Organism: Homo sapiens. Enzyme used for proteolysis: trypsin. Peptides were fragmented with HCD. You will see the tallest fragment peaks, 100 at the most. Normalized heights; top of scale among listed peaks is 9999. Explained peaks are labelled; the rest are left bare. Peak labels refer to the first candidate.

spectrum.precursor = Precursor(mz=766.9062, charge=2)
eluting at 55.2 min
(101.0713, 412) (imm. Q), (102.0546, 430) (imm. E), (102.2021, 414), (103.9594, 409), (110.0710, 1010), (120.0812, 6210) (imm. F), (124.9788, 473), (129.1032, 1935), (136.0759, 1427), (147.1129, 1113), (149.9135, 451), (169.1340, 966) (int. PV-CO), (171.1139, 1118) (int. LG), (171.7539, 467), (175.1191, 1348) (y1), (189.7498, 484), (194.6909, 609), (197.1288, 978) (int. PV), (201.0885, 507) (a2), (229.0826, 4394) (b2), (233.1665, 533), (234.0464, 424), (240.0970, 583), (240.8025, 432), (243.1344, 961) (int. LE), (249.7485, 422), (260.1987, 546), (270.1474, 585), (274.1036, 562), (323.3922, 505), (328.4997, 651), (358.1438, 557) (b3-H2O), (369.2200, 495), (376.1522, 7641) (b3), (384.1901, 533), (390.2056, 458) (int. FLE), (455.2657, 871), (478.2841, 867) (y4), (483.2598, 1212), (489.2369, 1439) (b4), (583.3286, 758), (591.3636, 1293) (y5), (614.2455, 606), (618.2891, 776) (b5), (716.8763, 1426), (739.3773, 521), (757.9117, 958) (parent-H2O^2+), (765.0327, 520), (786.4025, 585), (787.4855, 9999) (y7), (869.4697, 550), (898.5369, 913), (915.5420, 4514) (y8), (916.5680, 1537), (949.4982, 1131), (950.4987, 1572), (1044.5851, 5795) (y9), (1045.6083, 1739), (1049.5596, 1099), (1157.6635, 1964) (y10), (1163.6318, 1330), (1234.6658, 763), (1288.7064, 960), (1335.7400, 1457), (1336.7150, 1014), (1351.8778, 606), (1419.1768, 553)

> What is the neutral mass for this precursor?
1531.798 Da, the result of (m/z minus 1.00728) times 2.

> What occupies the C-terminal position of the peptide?
It is arginine (R).

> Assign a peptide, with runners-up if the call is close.
[Acetyl]-ADFLEQPVLGFVR
Certainty: 99%

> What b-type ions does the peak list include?
b2, b3, b4 and b5.

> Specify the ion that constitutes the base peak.
Peak at m/z 787.4855, assigned y7: the last 7 residues (PVLGFVR), charge 1+.

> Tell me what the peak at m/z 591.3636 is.
Peak m/z 591.3636 -> y5: the last 5 residues (LGFVR), charge 1+.